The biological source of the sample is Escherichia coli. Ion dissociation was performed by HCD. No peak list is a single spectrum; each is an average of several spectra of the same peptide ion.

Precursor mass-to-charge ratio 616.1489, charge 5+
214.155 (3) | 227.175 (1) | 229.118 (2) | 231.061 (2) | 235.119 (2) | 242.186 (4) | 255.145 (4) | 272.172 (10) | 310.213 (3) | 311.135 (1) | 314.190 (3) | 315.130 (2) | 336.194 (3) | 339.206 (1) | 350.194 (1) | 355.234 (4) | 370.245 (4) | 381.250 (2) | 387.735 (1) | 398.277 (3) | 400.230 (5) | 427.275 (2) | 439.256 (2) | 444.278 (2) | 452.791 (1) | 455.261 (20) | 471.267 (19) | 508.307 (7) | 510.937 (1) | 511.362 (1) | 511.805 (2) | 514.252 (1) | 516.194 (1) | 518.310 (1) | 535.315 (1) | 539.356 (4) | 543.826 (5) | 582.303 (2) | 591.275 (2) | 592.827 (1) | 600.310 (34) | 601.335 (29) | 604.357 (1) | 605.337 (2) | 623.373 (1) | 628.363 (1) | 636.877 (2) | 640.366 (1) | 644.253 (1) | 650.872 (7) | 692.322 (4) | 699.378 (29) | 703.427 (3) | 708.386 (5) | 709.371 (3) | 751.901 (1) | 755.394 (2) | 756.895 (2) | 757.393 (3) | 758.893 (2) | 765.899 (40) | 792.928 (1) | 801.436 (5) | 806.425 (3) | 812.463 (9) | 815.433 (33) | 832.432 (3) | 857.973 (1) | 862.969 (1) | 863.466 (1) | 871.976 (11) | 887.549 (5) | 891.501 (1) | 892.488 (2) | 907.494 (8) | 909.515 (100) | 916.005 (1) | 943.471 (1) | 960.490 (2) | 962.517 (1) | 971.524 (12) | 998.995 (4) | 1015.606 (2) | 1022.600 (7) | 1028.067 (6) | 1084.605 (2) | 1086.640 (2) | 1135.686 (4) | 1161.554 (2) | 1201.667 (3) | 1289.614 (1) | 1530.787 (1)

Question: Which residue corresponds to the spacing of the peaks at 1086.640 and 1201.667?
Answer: The spacing comes out at 115.027. That corresponds to aspartate (D), residue mass 115.027.

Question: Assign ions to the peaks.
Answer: [(227.175, "LI internal"), (229.118, "VE internal"), (231.061, "DD internal"), (235.119, "PH internal"), (242.186, "b2+"), (255.145, "y2-NH3+"), (272.172, "y2+"), (310.213, "PLV internal"), (315.130, "QAD internal"), (339.206, "b9+++"), (350.194, "y6++"), (355.234, "QLI internal"), (370.245, "b3+"), (387.735, "b7++"), (400.230, "y3+"), (439.256, "PLVE internal"), (444.278, "b8++"), (455.261, "y8++"), (471.267, "y4+"), (508.307, "b9++"), (510.937, "b14+++"), (511.805, "y9++"), (518.310, "PHVAI internal"), (535.315, "b10-NH3++"), (543.826, "b10++"), (582.303, "y5-H2O+"), (592.827, "b11-NH3++"), (600.310, "y5+"), (601.335, "b11++"), (604.357, "b5+"), (605.337, "b17+++"), (623.373, "y11-H2O++"), (650.872, "b12++"), (699.378, "y6+"), (703.427, "b6+"), (708.386, "b13++"), (756.895, "b14-H2O++"), (757.393, "b14-NH3++"), (765.899, "b14++"), (806.425, "b15-H2O++"), (812.463, "y7+"), (815.433, "b15++"), (862.969, "b16-H2O++"), (863.466, "b16-NH3++"), (871.976, "b16++"), (887.549, "b8+"), (891.501, "y8-H2O+"), (892.488, "y8-NH3+"), (907.494, "b17++"), (909.515, "y8+"), (962.517, "b18-H2O++"), (971.524, "b18++"), (1015.606, "b9+"), (1022.600, "y9+"), (1028.067, "b19++"), (1084.605, "b20++"), (1086.640, "b10+"), (1135.686, "y10+"), (1201.667, "b11+"), (1530.787, "b14+")]

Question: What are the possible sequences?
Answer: IKQPHVAIQADVDDVLAQLIPLVEAQPR (prob. 99%)

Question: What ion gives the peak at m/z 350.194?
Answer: m/z: 350.194 | Ion: y6++ | Description: the last 6 residues (VEAQPR), charge 2+

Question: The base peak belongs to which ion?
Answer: The annotation at m/z 909.515 is y8+, which stands for the last 8 residues (PLVEAQPR), charge 1+.

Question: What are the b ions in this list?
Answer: b2, b3, b5, b6, b7, b8, b9, b10, b11, b12, b13, b14, b15, b16, b17, b18, b19 and b20.

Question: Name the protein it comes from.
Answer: Acetolactate synthase isozyme 1 large subunit (ilvB, P08142), residues 316 to 343.